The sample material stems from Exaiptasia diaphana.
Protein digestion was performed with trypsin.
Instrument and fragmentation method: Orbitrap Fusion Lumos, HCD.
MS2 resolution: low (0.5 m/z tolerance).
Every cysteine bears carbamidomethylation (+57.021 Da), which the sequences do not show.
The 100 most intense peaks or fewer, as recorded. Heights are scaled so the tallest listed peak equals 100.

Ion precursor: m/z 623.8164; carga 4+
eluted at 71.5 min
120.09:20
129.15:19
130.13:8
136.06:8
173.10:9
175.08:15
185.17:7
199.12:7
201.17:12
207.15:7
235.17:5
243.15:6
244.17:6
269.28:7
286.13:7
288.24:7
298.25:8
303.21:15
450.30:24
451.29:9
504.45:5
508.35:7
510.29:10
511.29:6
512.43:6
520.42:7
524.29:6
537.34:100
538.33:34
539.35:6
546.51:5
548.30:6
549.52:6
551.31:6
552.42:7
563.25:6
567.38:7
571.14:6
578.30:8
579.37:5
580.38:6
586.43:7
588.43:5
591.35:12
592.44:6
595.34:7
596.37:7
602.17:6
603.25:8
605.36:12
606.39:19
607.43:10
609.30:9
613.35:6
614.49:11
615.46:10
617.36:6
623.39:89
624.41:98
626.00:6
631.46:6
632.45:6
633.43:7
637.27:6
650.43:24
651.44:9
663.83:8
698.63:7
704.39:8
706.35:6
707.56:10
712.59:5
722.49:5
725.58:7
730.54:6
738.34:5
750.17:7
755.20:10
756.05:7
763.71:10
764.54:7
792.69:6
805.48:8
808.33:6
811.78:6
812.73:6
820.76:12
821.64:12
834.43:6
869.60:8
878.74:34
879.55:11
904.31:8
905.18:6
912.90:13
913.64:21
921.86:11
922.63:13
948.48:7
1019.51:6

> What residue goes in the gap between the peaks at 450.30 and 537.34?
With a residue mass of 87.03, serine (S) matches the gap of 87.04.

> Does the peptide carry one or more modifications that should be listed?
The answer is no.

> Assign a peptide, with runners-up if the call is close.
DSLKFLEDQLHSLNDSLSFQR (confidence 99%)

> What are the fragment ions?
F immonium 120.09 | y1 or a2 175.08 | a3 288.24 | b3-H2O 298.25 | y2 303.21 | y3 450.30 | y3 13C 451.29 | y4 537.34 | y4 13C 538.33 | b5 591.35 | b5 13C 592.44 | b10++ 595.34 | y5 650.43 | y5 13C 651.44 | b11++ 663.83 | b6 704.39 | b12++ 707.56 | y7-H2O 834.43 | b15-H2O++ 869.60 | b15++ 878.74 | b16++ 921.86

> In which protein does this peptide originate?
Uncharacterized protein (A0A913XQA7), residues 1190 to 1210.